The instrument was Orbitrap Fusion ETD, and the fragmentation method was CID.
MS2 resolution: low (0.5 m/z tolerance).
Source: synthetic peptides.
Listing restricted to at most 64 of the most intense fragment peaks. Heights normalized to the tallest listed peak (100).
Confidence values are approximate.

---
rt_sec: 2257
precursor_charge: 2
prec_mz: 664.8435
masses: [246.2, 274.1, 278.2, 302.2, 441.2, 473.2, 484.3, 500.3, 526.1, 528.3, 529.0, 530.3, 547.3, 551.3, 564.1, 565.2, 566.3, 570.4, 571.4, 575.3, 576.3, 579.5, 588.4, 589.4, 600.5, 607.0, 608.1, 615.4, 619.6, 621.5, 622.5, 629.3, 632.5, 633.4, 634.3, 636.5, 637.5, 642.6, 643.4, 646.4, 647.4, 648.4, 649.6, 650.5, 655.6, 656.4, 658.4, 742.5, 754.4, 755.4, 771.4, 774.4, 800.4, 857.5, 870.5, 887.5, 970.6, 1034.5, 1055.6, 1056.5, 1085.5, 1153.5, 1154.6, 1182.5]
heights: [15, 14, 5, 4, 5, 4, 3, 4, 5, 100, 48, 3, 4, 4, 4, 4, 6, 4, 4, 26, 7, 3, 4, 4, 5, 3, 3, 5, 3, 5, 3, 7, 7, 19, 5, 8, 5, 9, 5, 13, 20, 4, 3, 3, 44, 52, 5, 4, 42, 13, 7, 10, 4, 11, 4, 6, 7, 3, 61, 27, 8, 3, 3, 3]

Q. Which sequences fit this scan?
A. C[Carbamidomethyl]IPGFPGAPSAVR
Assignment confidence: 98%

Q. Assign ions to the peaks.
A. 600.5 -> y6, 754.4 -> y8, 1055.6 -> y11, 528.3 -> y11^2, 274.1 -> b2, 575.3 -> b5, 800.4 -> b8, 1154.6 -> b12, 246.2 -> a2, 547.3 -> a5, 655.6 -> precursor-H2O^2, 576.3 -> b5 13C, 755.4 -> y8 13C, 1056.5 -> y11 13C

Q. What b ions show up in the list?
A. b2, b5, b8 and b12.